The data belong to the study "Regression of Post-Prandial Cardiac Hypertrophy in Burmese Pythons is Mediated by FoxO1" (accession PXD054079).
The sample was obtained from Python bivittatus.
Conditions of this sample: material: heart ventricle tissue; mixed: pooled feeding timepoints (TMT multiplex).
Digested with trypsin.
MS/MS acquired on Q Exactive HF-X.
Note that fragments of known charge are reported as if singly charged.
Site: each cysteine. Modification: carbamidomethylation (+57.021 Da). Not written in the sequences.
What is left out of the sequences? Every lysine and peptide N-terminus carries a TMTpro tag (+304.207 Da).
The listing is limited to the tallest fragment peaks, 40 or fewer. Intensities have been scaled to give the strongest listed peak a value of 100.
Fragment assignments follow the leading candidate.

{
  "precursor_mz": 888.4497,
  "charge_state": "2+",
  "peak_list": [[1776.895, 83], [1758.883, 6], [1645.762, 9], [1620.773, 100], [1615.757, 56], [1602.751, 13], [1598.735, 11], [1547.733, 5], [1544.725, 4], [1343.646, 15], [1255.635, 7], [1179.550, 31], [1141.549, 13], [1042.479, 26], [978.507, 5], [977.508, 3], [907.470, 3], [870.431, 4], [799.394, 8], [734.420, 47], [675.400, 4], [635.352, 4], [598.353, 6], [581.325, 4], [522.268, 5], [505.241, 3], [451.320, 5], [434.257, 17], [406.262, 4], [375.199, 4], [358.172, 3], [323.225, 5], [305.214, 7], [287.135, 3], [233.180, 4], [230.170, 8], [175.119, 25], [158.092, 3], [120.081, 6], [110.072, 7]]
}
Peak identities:
175.119	y(1)
375.199	y(3)
522.268	y(4)
635.352	y(5)
734.420	y(6)
977.508	y(9)
434.257	b(1)
581.325	b(2)
799.394	b(3)
870.431	b(4)
1042.479	b(6)
1141.549	b(7)
158.092	y(1)-NH3
287.135	y(2)-NH3
358.172	y(3)-NH3
505.241	y(4)-NH3
406.262	a(1)
120.081	imm F
305.214	whole tag
Call: EFW[+31.9898]AGDVIFAER
Conf.: 90%
Formula: C76[13C]7H119N17[15N]2O24 | Matched intensity: 33% | Bonds covered: 9 of 11